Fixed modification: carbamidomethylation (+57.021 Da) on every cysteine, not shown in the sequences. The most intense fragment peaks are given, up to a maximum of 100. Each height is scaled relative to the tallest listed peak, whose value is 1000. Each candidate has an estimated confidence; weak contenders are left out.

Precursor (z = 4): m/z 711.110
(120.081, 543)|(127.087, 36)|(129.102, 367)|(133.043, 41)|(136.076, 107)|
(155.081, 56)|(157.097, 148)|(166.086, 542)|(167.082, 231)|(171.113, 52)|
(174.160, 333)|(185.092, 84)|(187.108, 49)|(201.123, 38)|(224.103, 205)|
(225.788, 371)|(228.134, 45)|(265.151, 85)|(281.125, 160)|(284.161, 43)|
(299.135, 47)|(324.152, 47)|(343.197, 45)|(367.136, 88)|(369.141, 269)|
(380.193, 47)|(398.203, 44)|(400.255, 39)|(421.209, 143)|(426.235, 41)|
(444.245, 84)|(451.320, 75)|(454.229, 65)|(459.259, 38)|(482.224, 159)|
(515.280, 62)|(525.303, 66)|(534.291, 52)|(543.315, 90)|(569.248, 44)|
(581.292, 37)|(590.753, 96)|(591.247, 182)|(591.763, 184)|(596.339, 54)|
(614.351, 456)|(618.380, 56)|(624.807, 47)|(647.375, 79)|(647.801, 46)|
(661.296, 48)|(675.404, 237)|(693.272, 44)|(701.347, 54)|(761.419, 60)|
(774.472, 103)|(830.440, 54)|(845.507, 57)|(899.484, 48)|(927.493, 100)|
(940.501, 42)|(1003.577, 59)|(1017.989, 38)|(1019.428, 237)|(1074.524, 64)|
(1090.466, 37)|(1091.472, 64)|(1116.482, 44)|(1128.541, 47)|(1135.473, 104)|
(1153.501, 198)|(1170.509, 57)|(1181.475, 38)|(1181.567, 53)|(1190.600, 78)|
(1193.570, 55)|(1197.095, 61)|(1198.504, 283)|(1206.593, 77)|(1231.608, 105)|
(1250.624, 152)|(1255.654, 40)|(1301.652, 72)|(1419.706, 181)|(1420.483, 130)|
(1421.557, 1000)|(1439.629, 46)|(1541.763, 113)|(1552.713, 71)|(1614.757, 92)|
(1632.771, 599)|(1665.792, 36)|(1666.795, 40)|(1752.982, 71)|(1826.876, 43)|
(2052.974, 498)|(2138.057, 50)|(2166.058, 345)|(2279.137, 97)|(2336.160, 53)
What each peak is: 120.081: F immonium, 133.043: C(cam) immonium, 166.086: y_1, 187.108: a_2, 228.134: internal-LGG, 265.151: y_2, 284.161: internal-PSV, 299.135: internal-GGPS, 343.197: b_3, 400.255: internal-KTVA, 421.209: internal-PPPE, 426.235: b_4-H2O, 444.245: b_4, 525.303: b_5-H2O, 534.291: internal-PPPEL, 543.315: b_5, 596.339: b_6-H2O, 614.351: b_6, 647.375: internal-PPPELL, 661.296: internal-PSTCSK, 899.484: b_9, 1017.989: b_19-H2O++, 1074.524: b_20-H2O++, 1128.541: b_11-H2O, 1197.095: b_23++, 1614.757: b_15-H2O, 1632.771: b_15, 1826.876: b_17, 2052.974: b_19, 2138.057: a_20, 2166.058: b_20, 2279.137: b_21, 2336.160: b_22
Proposed sequence: VDKTVAPSTCSKPTCPPPELLGGPSVF
Probability correct: 0.99
Calculated mass: 2840.4089 Da | Explained intensity: 37% | Precursor neutral mass: 2840.411 Da | Order not fixed by the main ion series: V1-K3, P7-T9, C10-C15, P18-E19, P24-S25

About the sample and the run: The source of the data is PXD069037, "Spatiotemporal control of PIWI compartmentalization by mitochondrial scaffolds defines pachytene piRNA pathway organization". The biological material was derived from Mus musculus. The sample: material: testis; genotype: wild type; time: adult; extract: immunoprecipitate. Digestion protease: trypsin. Instrument = Q Exactive. Charge deconvolution was applied to those fragments whose charge was readable.